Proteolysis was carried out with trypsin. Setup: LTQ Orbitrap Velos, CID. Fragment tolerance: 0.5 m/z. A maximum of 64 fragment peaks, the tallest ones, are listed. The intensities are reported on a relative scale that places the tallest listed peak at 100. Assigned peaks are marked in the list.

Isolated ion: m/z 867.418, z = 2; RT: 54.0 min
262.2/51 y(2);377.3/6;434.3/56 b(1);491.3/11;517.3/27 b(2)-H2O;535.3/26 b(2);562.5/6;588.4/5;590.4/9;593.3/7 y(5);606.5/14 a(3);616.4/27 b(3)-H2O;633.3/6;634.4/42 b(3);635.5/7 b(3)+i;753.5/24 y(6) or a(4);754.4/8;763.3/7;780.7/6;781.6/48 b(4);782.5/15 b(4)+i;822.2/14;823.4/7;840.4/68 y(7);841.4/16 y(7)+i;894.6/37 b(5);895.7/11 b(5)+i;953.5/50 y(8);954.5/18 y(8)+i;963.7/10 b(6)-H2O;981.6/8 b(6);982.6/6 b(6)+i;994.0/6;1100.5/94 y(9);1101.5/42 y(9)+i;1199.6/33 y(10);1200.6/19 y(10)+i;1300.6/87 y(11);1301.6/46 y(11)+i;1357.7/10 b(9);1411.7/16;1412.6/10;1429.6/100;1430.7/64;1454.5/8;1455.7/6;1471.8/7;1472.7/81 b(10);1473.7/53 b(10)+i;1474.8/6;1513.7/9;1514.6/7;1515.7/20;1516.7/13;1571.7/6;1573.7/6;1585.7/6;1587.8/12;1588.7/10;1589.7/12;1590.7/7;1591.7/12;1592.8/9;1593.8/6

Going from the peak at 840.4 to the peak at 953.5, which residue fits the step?
Observed 113.1, residue mass 113.1, matched to leucine or isoleucine (L/I).

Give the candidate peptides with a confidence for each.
{"(itraq8)-ETVFLSC(cam)SEDSR": "almost certain, 99%"}

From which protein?
Methylosome protein WDR77 (Wdr77, Q4QR85, Rattus norvegicus), residues 180 to 191.

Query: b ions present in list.
b1, b2, b3, b4, b5, b6, b9 and b10.

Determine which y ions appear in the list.
y2, y5, y7, y8, y9, y10 and y11.